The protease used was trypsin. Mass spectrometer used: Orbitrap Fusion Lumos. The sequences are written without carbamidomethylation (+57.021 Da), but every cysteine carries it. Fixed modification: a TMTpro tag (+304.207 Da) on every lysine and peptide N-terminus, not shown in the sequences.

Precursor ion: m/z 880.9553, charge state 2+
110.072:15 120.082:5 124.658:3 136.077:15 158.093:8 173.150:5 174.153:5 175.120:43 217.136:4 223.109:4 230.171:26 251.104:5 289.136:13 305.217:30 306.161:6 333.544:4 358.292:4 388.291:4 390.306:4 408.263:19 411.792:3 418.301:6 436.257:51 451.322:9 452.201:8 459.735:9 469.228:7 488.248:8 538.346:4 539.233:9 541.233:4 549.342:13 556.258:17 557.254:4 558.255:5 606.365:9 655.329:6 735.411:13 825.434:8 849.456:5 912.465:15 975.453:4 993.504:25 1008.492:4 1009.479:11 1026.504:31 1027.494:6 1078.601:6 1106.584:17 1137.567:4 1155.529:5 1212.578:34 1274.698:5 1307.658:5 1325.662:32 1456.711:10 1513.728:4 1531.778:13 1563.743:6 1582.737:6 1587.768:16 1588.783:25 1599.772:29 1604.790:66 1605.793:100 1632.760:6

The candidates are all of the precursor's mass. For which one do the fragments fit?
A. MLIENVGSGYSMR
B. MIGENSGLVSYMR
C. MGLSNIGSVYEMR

Result: B, MIGENSGLVSYMR.

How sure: very high, 99%
Fragment annotation: 136.077 is imm(Y) | 158.093 is y(1)-NH3 | 175.120 is y(1) | 223.109 is internal SY-CO | 251.104 is internal SY | 289.136 is y(2)-NH3 | 305.217 is cleaved tag | 306.161 is y(2) | 408.263 is a(1) | 436.257 is b(1) | 452.201 is y(3)-NH3 | 469.228 is y(3) | 539.233 is y(4)-NH3 | 549.342 is b(2) | 556.258 is y(4) | 606.365 is b(3) | 655.329 is y(5) | 735.411 is b(4) | 825.434 is y(7) | 849.456 is b(5) | 912.465 is y(8) | 993.504 is b(7) | 1008.492 is y(9)-H2O | 1009.479 is y(9)-NH3 | 1026.504 is y(9) | 1078.601 is a(8) | 1106.584 is b(8) | 1212.578 is y(11) | 1274.698 is b(10)-H2O | 1307.658 is y(12)-H2O | 1325.662 is y(12)